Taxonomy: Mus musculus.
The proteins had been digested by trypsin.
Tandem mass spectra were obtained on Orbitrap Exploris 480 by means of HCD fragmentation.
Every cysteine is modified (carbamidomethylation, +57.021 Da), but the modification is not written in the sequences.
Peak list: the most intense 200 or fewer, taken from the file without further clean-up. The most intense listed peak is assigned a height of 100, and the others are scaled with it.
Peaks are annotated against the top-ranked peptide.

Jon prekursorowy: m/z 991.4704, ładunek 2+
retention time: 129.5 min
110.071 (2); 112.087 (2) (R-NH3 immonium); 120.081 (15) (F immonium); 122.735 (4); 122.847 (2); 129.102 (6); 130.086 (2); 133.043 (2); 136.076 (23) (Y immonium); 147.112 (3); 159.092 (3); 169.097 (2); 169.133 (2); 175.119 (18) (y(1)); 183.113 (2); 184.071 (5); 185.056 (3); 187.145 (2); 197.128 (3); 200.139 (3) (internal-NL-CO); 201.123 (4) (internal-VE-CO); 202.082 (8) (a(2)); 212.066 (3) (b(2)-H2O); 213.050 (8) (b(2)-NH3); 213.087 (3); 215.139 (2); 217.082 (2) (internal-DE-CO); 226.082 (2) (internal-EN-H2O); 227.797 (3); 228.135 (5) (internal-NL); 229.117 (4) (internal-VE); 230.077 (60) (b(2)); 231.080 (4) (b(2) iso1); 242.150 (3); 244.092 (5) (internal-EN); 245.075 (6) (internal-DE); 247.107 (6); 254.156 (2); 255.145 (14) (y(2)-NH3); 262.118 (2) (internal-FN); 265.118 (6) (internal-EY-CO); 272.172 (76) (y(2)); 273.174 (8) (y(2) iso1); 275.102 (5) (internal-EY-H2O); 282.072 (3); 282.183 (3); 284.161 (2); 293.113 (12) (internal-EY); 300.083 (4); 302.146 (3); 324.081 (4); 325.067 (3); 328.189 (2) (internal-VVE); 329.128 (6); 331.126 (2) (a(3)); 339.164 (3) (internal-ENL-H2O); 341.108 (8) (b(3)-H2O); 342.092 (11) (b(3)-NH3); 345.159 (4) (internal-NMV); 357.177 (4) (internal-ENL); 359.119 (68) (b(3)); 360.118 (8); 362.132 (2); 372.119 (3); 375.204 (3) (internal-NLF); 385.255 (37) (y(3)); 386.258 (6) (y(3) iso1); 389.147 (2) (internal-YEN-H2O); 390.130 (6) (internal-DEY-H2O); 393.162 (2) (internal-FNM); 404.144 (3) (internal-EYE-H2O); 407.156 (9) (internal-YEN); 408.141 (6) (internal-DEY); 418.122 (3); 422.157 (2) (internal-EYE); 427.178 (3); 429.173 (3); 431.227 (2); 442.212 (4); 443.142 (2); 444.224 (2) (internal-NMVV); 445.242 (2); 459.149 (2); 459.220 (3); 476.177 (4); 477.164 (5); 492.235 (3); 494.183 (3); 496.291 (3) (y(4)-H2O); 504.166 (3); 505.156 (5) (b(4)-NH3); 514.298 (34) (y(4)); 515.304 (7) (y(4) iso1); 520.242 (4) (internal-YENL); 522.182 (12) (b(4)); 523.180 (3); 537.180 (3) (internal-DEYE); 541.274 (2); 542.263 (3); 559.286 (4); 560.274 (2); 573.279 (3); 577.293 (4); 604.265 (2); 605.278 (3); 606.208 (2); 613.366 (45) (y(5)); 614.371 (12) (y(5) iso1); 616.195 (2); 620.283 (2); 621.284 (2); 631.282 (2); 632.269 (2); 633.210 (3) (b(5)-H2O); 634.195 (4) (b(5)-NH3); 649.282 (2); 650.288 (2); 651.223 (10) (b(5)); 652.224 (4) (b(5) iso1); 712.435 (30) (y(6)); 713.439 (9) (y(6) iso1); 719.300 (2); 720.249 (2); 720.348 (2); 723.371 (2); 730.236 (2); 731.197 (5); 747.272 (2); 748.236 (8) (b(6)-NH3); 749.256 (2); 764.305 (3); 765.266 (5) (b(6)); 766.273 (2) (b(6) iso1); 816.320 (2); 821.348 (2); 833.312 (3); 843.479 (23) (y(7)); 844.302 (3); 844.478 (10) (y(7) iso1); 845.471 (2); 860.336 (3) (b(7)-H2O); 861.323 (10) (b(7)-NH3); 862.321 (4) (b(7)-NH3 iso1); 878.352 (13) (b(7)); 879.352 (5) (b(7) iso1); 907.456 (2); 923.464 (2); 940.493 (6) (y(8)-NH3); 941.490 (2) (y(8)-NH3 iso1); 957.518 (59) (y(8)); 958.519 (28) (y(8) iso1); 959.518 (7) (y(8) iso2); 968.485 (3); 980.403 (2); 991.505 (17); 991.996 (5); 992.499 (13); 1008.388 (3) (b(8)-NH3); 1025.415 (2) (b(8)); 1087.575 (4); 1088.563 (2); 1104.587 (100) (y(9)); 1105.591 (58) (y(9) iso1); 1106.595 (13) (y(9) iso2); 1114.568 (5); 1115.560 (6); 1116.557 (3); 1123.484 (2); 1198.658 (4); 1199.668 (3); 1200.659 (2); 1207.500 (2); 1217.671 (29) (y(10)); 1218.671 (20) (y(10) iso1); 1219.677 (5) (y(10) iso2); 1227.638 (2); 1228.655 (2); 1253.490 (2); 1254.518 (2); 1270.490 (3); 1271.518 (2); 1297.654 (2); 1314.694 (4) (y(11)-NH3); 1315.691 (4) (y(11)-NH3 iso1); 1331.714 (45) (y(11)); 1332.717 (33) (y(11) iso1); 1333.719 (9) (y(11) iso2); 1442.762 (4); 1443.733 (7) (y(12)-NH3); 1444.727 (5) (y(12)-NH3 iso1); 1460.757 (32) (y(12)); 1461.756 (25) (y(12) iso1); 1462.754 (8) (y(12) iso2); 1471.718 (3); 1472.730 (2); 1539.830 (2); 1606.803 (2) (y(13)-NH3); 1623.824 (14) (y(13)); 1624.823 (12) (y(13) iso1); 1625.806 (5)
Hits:
- NDEYENLFNMVVEIPR [99%]
Modified residues: none
Chemical formula: C87H132N22O29S
Monoisotopic mass: 1980.9251 Da
Precursor error: +0.6 ppm
Cleavages seen: 14 of 15
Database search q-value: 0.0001
Protein: Inorganic pyrophosphatase 2, mitochondrial (Ppa2, Q91VM9)
Location: 80-95
Precursor neutral mass: 1980.926 Da
Residues whose order the peaks leave open: N1-D2